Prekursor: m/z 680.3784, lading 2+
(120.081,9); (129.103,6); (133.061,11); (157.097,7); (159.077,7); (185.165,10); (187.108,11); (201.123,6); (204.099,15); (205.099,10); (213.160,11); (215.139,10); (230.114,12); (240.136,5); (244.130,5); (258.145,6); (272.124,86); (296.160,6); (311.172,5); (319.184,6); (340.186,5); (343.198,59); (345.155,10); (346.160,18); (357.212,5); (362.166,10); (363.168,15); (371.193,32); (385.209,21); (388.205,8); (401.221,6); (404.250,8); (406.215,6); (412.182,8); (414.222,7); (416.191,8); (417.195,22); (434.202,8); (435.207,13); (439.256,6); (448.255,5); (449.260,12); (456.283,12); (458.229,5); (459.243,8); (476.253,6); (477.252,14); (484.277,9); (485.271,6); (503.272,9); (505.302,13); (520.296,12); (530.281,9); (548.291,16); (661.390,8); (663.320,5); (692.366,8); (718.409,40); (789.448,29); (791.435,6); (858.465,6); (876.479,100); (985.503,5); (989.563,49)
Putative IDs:
1. VGDVISAGGVTGTVK (confidence 99%)
Monoisotopic mass: 1358.7405 Da
Explained intensity: 59%
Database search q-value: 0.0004
Protein: Small-conductance mechanosensitive channel (C7S16_2006, A0AAW9D6U3)
Residues: 123-137
Taxon: Burkholderia thailandensis
Ion assignments: 404.250 (y4) | 505.302 (y5) | 661.390 (y7) | 718.409 (y8) | 789.448 (y9) | 876.479 (y10) | 989.563 (y11) | 157.097 (b2) | 272.124 (b3) | 371.193 (b4) | 484.277 (b5) | 858.465 (y10-H2O) | 129.103 (a2) | 244.130 (a3) | 343.198 (a4) | 456.283 (a5) | 159.077 (SA internal) | 185.165 (VI-CO internal) | 201.123 (IS internal) | 213.160 (VI internal) | 240.136 (GVT-H2O internal) | 258.145 (GVT internal) | 385.209 (GDVI internal)

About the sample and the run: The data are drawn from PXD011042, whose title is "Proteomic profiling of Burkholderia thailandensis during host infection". Species in the dataset: Homo sapiens and Burkholderia thailandensis. The peptides result from digestion with trypsin. Spectra from Q Exactive.